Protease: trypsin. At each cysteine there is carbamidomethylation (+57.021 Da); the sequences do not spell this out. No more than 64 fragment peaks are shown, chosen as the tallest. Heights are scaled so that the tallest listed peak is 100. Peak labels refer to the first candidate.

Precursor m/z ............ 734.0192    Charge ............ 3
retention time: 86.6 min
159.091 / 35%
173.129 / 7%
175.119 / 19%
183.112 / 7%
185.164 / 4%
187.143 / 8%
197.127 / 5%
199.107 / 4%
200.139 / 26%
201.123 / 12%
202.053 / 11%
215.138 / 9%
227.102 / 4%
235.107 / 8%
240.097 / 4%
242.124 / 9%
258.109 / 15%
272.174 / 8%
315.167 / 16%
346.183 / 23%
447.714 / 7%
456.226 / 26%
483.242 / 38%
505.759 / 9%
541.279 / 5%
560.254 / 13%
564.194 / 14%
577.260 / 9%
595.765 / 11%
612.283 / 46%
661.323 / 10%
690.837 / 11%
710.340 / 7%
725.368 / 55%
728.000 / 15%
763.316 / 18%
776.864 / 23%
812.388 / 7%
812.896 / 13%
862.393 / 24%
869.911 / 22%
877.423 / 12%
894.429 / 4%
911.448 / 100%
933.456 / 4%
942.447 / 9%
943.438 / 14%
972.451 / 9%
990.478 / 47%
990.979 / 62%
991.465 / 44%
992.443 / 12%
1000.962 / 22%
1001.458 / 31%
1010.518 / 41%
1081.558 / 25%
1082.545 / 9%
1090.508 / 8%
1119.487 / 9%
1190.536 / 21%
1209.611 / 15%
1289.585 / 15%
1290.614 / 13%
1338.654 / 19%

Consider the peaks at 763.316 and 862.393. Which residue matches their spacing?
The gap equals 99.077 and corresponds to valine (V), which has a residue mass of 99.068.

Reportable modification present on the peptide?
No, none.

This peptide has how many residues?
A total of 19 residues.

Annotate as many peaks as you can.
y1 +R (175.119) | y3 +GN (346.183) | y4 +H (483.242) | y4²⁺ (242.124) | y5 +E (612.283) | y6 +L (725.368) | y7 +W (911.448) | y7²⁺ (456.226) | y8 +V (1010.518) | y8²⁺ (505.759) | y9 +A (1081.558) | y9²⁺ (541.279) | y10 +Q (1209.611) | y11 +E (1338.654) | y14²⁺ +DAV (812.388) | y15²⁺ +D (869.911) | y16²⁺ +F (943.438) | y17²⁺ +D (1000.962) | y18³⁺ +K (710.340) | b2 +AK (200.139) | b3 +D (315.167) | b5 +FD (577.260) | b7 +DA (763.316) | b8 +V (862.393) | b10 +EQ (1119.487) | b10²⁺ (560.254) | b11 +A (1190.536) | b11²⁺ (595.765) | b12 +V (1289.585) | y7-NH3 (894.429) | y7-NH3²⁺ (447.714) | y11-NH3²⁺ (661.323) | y17-NH3²⁺ (992.443) | b2-NH3 (183.112) | int(EQ-H2O) (240.097) | int(EQ) (258.109) | Imm-W (159.091) | y14²⁺+i (812.896) | y17²⁺+i (1001.458)

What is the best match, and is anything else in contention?
AKDFDDAVEQAVWLEHGNR (0.99)